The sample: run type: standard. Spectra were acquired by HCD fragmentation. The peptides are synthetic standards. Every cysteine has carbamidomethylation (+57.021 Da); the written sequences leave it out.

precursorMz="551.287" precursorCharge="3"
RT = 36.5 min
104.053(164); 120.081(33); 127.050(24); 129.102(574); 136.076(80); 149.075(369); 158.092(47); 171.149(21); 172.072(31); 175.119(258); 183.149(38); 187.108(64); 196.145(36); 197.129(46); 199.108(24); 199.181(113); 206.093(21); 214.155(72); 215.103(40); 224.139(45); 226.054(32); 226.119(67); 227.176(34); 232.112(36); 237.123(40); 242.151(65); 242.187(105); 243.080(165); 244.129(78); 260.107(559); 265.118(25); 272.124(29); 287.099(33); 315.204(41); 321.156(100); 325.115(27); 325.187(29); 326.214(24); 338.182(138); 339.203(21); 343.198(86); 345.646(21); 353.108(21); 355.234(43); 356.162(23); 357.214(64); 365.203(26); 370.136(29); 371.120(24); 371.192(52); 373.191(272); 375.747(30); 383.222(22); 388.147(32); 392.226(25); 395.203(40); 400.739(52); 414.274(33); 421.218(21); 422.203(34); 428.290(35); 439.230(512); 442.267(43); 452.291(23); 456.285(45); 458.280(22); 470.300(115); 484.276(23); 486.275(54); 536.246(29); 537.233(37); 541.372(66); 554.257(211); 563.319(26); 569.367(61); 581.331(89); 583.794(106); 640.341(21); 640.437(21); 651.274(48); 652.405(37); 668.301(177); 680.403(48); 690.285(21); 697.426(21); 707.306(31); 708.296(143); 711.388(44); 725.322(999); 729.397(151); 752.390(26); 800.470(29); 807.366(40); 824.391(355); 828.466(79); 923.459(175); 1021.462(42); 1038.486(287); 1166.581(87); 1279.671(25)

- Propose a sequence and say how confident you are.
  MQLLKDVVGNDTYR - 99%

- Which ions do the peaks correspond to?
  175.119	y1
338.182	y2
439.230	y3
554.257	y4
668.301	y5
725.322	y6
824.391	y7
923.459	y8
1038.486	y9
1166.581	y10
583.794	y10 2+
1279.671	y11
640.341	y11 2+
260.107	b2
373.191	b3
486.275	b4
729.397	b6
365.203	b6 2+
828.466	b7
158.092	y1-NH3
321.156	y2-NH3
421.218	y3-H2O
422.203	y3-NH3
536.246	y4-H2O
537.233	y4-NH3
651.274	y5-NH3
707.306	y6-H2O
708.296	y6-NH3
807.366	y7-NH3
1021.462	y9-NH3
752.390	y13-NH3 2+
243.080	b2-NH3
356.162	b3-NH3
711.388	b6-H2O
232.112	a2
458.280	a4
800.470	a7
172.072	internal-GN
187.108	internal-DV-CO
199.181	internal-LL-CO
214.155	internal-QL-CO
215.103	internal-DV
227.176	internal-LL
237.123	internal-TY-CO
242.151	internal-QL
242.187	internal-LK
244.129	internal-KD
265.118	internal-TY
287.099	internal-GND
343.198	internal-KDV
355.234	internal-QLL
357.214	internal-LKD
371.192	internal-DVVG
388.147	internal-GNDT
442.267	internal-KDVV
456.285	internal-LKDV
470.300	internal-LLKD
104.053	M immonium
136.076	Y immonium